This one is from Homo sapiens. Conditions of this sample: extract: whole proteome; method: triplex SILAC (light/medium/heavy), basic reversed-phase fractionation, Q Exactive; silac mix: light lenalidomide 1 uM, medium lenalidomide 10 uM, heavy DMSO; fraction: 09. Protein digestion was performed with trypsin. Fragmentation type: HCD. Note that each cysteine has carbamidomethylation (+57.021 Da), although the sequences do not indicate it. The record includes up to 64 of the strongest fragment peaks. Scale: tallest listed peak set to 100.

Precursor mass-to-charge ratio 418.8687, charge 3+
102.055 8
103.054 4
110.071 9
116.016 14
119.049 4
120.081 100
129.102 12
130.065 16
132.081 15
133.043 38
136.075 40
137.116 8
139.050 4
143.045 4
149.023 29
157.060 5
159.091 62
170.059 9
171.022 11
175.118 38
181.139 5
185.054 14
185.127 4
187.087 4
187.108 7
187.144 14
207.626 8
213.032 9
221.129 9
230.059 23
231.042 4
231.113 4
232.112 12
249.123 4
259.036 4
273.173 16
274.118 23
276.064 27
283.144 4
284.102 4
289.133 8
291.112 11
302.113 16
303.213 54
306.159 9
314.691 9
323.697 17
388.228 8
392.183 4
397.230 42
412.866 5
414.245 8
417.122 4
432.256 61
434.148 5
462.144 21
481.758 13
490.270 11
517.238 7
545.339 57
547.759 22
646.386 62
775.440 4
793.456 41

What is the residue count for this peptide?
9 residues.

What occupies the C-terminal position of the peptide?
The residue is arginine (R).

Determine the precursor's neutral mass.
The value is 1253.584 Da, the product of (m/z − 1.00728) and 3.

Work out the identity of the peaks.
120.081 imm(F); 159.091 imm(W); 646.386 y5; 432.256 y3; 545.339 y4; 303.213 y2; 397.230 y6 2+; 793.456 y6; 133.043 a1; 175.118 y1; 276.064 b2; 274.118 internal DW-CO; 462.144 b3; 323.697 y5 2+; 302.113 internal DW; 273.173 y4 2+; 481.758 y7-NH3 2+; 490.270 y7 2+; 221.129 internal FT-CO; 314.691 y5-H2O 2+; 102.055 imm(E); 414.245 y3-H2O; 207.626 y3-H2O 2+; 388.228 y6-H2O 2+; 434.148 a3; 412.866 prec-H2O 3+; 775.440 y6-H2O; 231.113 internal FT-H2O; 249.123 internal FT

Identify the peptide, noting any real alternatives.
CDWFTLEKR - very strong